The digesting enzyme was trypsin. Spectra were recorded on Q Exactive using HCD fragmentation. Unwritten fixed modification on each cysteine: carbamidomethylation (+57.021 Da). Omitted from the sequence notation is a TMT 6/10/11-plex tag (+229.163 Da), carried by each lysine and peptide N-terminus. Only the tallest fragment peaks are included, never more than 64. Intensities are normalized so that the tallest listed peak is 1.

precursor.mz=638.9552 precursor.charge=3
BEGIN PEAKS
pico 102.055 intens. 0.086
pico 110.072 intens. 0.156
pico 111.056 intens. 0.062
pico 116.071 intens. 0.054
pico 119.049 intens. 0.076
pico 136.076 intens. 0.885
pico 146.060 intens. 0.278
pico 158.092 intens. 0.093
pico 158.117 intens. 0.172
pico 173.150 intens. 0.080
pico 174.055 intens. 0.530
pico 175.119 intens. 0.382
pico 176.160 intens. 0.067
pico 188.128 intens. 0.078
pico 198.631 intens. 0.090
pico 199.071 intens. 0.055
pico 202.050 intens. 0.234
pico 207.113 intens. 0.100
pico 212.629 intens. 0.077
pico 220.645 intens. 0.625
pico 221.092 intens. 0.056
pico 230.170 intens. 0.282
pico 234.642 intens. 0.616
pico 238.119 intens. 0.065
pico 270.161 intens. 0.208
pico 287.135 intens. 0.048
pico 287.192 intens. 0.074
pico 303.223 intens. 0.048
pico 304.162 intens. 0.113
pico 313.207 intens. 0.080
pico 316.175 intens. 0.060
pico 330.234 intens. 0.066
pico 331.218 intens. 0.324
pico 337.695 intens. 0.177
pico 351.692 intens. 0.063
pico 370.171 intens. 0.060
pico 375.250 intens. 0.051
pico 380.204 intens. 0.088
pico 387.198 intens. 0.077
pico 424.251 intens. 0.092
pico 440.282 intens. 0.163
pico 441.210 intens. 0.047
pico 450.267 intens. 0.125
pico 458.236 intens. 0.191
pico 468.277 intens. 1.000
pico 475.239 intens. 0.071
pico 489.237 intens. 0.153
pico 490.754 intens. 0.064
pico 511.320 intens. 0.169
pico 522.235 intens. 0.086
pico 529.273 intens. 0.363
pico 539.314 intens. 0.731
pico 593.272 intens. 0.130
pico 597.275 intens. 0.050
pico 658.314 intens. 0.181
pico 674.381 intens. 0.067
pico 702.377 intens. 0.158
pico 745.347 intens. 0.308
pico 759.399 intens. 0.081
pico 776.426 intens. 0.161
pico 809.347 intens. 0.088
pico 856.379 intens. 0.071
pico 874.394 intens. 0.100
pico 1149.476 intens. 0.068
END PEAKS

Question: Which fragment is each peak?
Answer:
175.12  y1
304.16  y2
522.24  y4
593.27  y5
809.35  y7
331.22  b1
468.28  b2
234.64  b2^2
539.31  b3
270.16  b3^2
702.38  b4
351.69  b4^2
759.40  b5
380.20  b5^2
489.24  b6^2
597.28  b8^2
158.09  y1-NH3
287.14  y2-NH3
387.20  y3-CH4SO
458.24  y4-CH4SO
529.27  y5-CH4SO
658.31  y6-CH4SO
745.35  y7-CH4SO
874.39  y8-CH4SO
1149.48  y10-CH4SO
450.27  b2-H2O
303.22  a1
440.28  a2
511.32  a3
674.38  a4
221.09  int(YG)
102.06  imm(E)
110.07  imm(H)
136.08  imm(Y)
230.17  tag ion

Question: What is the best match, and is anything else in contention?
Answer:
  THAYGW[+31.9898]ESEAAM[+15.9949]ER: 90%

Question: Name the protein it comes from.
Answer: Cysteine desulfurase (Nfs1, Q9Z1J3), residues 94 to 107.

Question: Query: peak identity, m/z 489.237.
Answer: The peak at m/z 489.237 comes from b6^2, that is, the first 6 residues (THAYGW), charge 2+.

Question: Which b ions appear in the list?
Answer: b1, b2, b3, b4, b5, b6 and b8.